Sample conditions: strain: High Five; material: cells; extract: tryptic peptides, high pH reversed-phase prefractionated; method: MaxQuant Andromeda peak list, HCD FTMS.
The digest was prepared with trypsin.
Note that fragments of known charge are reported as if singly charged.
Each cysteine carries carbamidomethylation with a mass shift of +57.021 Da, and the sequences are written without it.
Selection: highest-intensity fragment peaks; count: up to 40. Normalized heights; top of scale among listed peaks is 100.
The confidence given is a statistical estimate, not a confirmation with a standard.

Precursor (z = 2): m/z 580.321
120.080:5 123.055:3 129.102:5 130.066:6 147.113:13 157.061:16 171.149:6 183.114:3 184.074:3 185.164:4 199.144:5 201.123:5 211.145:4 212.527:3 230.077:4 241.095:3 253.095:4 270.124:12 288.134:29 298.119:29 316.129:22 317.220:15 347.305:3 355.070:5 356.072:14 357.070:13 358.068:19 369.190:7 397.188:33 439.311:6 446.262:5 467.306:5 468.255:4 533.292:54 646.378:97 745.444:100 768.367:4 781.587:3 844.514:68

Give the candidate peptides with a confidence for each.
EWVVLSEGLK
Confidence in the match: confident
Lower-ranked matches: none in contention

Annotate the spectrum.
129.102: y1-H2O | 147.113: y1 | 171.149: int VV-CO | 183.114: int LS-H2O | 199.144: int VV | 201.123: int LS | 288.134: a2 | 298.119: b2-H2O | 316.129: b2 | 317.220: y3 | 397.188: b3-H2O | 446.262: y4 | 533.292: y5 | 646.378: y6 | 745.444: y7 | 844.514: y8

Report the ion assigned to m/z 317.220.
You are looking at y3 at m/z 317.220, which corresponds to the last 3 residues (GLK), charge 1+.